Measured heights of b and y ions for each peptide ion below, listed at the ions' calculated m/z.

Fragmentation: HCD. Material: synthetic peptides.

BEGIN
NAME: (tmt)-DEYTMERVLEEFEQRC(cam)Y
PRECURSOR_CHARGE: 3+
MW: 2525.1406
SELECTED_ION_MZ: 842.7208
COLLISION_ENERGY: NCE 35
182.081 [200] "y(1)"
342.112 [400] "y(2)"
345.197 [700] "b(1)"
474.240 [500] "b(2)"
577.771 [1000] "b(7)^2"
626.271 [900] "y(4)"
637.303 [400] "b(3)"
683.847 [300] "b(9)^2"
738.351 [600] "b(4)"
748.369 [600] "b(10)^2"
764.864 [700] "y(11)^2"
812.890 [900] "b(11)^2"
869.391 [500] "b(5)"
886.424 [600] "b(12)^2"
902.383 [400] "y(6)"
950.945 [800] "b(13)^2"
998.434 [400] "b(6)"
1014.975 [600] "b(14)^2"
1026.961 [400] "y(15)^2"
1031.425 [300] "y(7)"
1091.483 [800] "y(16)^2"
1160.468 [500] "y(8)"
1273.552 [300] "y(9)"
END

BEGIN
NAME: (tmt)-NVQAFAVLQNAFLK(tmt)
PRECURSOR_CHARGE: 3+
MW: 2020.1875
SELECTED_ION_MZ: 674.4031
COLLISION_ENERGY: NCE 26
376.276 [722] "y(1)"
411.258 [14] "y(5)^2"
443.282 [14] "b(2)"
475.287 [69] "y(6)^2"
489.360 [722] "y(2)"
531.829 [42] "y(7)^2"
571.340 [56] "b(3)"
636.428 [1000] "y(3)"
642.377 [181] "b(4)"
707.465 [417] "y(4)"
789.446 [167] "b(5)"
821.508 [514] "y(5)"
839.498 [28] "y(13)^2"
860.483 [694] "b(6)"
949.567 [305] "y(6)"
959.551 [778] "b(7)"
1062.651 [111] "y(7)"
1072.635 [319] "b(8)"
1200.694 [83] "b(9)"
END

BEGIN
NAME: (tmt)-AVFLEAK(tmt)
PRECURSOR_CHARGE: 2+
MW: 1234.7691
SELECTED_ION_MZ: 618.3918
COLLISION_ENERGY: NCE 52
301.207 [1000] "b(1)"
376.276 [140] "y(1)"
400.276 [520] "b(2)"
447.313 [130] "y(2)"
547.344 [250] "b(3)"
576.355 [40] "y(3)"
660.428 [50] "b(4)"
689.440 [30] "y(4)"
789.471 [30] "b(5)"
836.508 [10] "y(5)"
END